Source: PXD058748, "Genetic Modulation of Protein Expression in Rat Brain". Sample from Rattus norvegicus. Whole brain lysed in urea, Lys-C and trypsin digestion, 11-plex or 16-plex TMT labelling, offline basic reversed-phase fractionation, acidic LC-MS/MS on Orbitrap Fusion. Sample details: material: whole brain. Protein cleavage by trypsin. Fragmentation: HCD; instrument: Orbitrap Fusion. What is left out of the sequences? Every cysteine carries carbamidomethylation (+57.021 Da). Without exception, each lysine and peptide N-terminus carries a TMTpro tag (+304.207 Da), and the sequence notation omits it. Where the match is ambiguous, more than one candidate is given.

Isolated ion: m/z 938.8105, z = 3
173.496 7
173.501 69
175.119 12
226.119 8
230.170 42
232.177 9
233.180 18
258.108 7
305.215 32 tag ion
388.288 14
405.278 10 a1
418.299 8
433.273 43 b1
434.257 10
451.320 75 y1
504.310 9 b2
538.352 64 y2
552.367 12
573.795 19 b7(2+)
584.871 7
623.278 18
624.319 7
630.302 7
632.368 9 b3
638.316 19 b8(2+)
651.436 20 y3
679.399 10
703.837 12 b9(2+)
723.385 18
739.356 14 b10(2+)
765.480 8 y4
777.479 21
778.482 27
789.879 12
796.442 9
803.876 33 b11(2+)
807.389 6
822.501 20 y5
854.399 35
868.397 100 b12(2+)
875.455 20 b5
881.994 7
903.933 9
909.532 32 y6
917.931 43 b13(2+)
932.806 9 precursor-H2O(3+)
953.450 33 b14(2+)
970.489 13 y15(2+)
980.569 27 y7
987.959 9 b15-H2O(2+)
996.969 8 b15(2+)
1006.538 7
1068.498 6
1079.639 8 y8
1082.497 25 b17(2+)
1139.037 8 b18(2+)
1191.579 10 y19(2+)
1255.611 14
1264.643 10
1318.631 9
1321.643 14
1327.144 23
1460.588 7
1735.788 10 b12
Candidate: QAQQDRDEMAEEVASGNLSK [0.99]
Modified residues: only the fixed ones
Molecular formula: C103[13C]14H194N30[15N]4O43S
Explained intensity: 60%
Bond coverage: 17 of 19
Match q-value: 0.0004
Protein: Myosin heavy chain 14 (Myh14, A0A8I6A9A3)
Location: 1767-1786
Measured neutral mass: 2813.410 Da